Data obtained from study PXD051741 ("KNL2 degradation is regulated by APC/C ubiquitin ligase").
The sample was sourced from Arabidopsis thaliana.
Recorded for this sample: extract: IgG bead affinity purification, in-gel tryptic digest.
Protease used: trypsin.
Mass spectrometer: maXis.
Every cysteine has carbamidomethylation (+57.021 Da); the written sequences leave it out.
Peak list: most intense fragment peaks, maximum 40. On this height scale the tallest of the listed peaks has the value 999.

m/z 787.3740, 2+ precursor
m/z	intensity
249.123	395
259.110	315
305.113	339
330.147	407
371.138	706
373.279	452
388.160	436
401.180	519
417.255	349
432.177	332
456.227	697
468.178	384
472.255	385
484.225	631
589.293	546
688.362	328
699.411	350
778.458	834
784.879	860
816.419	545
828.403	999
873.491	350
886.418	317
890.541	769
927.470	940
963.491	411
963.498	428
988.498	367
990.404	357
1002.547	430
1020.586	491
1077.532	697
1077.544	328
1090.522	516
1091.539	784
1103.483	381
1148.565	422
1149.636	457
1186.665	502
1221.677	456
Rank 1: NFYANFQVDEIGR at M+1
ID confidence: probable
Molecular formula: C71H101N19O22
Calculated monoisotopic mass: 1571.7369 Da
Bonds covered: 6 of 12
Precursor neutral mass: 1572.733 Da (M+1 peak)
Order not fixed by the main ion series: N1-Y3, D9-R13
Ion assignments: 1077.532 y_9+ | 589.293 y_5+ | 816.419 y_7+ | 1148.565 y_10+ | 963.491 y_8+ | 688.362 y_6+